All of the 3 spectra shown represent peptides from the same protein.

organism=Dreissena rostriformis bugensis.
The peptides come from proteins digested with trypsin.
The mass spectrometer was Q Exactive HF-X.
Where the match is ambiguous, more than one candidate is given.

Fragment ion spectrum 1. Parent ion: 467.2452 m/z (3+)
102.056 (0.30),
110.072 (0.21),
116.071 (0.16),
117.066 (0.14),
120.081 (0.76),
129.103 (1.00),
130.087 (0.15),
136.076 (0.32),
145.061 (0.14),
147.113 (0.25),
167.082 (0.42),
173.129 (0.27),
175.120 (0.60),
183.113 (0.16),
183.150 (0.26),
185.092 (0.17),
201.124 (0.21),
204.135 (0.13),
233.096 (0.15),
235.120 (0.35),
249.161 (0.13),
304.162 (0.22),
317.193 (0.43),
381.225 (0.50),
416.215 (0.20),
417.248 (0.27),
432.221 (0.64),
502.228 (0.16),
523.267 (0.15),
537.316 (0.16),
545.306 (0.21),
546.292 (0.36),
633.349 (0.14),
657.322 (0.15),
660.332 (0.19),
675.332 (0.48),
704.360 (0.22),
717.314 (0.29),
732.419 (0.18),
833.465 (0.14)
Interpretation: SGPIKQEDLDAAR
P(correct): 99%
Alternative assignments: none found
Interpreted peaks: imm E 102.056 | a2 117.066 | b2 145.061 | y1 175.120 | y3 317.193 | y4 432.221 | y9^2 523.267 | y5 545.306 | y6 660.332

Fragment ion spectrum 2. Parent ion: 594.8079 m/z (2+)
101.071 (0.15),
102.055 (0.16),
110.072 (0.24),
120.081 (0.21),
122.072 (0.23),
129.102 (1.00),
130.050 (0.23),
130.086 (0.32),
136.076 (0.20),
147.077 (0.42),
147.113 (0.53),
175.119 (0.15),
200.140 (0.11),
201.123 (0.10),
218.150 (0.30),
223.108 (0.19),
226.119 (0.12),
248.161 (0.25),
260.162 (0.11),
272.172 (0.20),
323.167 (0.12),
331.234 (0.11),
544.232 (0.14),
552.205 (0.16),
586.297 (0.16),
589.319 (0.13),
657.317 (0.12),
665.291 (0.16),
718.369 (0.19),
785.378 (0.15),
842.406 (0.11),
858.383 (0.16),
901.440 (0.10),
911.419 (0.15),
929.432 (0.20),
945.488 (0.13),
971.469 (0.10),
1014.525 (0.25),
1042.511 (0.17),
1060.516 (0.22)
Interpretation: KDNIEEELAK
P(correct): 99%
Alternative assignments: none found
Interpreted peaks: imm E 102.055 | y1-H2O 129.102 | y1-NH3 130.086 | y1 147.113 | y2-H2O 200.140 | y2-NH3 201.123 | y2 218.150 | b2-H2O 226.119 | y3 331.234 | parent-NH3^2 586.297 | y5 589.319 | y6 718.369 | b7 858.383 | y8 945.488 | b8 971.469 | b9 1042.511 | y9 1060.516

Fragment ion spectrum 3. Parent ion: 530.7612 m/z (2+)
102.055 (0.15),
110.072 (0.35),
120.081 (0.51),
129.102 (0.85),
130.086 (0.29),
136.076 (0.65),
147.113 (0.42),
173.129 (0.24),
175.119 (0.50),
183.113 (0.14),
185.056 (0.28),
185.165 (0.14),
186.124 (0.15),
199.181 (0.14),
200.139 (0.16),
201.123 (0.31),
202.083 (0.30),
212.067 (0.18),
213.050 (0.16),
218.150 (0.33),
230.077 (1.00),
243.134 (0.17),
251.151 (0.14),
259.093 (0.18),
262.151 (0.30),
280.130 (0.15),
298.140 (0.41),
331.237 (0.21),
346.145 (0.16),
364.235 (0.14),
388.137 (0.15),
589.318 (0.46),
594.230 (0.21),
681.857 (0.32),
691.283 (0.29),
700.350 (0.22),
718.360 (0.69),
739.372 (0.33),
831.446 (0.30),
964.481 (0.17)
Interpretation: DNIEEELAK
P(correct): 99%
Alternative assignments: none found
Interpreted peaks: imm E 102.055 | y1-H2O 129.102 | y1-NH3 130.086 | y1 147.113 | y2-H2O 200.139 | y2-NH3 201.123 | a2 202.083 | b2-H2O 212.067 | b2-NH3 213.050 | y2 218.150 | b2 230.077 | y3 331.237 | int EEE 388.137 | y5 589.318 | y6-H2O 700.350 | y6 718.360 | y7 831.446

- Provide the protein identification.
  Calnexin (DPMN_073449, A0A9D4HD71, Dreissena polymorpha).

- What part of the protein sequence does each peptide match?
  KDNIEEELAK (84-93), DNIEEELAK (85-93), SGPIKQEDLDAAR (501-513).

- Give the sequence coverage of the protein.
  Coverage by residue: 23 of 604 (4%).